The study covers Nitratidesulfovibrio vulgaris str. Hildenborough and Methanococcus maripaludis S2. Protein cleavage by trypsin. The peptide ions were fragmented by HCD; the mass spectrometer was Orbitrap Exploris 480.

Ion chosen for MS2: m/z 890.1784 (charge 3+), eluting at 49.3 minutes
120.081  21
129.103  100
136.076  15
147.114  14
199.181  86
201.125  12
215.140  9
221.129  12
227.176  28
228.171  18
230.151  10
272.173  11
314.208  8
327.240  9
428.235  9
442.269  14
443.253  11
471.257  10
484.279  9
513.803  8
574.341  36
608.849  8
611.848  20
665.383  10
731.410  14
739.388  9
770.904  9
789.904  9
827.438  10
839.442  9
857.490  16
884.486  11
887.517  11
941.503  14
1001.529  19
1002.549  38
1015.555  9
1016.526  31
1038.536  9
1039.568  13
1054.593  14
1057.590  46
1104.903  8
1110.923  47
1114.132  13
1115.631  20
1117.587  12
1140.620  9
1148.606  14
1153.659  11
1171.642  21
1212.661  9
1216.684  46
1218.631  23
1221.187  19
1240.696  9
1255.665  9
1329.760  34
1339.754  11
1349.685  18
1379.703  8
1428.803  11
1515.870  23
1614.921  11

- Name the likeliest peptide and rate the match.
  VKVDIGGGNTIVSVITLDAEKELGLK
Reliability: secure

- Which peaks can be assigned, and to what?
  129.103 (y1-H2O), 147.114 (y1), 215.140 (internal TI), 228.171 (b2), 314.208 (internal TIV), 327.240 (b3), 442.269 (b4), 443.253 (internal ITLD), 471.257 (b10++), 608.849 (y11++), 611.848 (b13-H2O++), 665.383 (y12++), 884.486 (p-NH3+++), 887.517 (y8), 941.503 (b10), 1002.549 (y9), 1054.593 (b11), 1057.590 (y21++), 1114.132 (y22++), 1115.631 (y10), 1153.659 (b12), 1171.642 (y23++), 1212.661 (y24-NH3++), 1216.684 (y11), 1221.187 (y24++), 1240.696 (b13), 1329.760 (y12), 1339.754 (b14), 1428.803 (y13), 1515.870 (y14), 1614.921 (y15)

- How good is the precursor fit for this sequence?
  The m/z calculates to 890.1759, so the error is +2.8 ppm.

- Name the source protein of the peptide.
  Probable Molybdenum-pterin binding protein (MMP0628, Q6LZJ9, Methanococcus maripaludis), residues 25 to 50.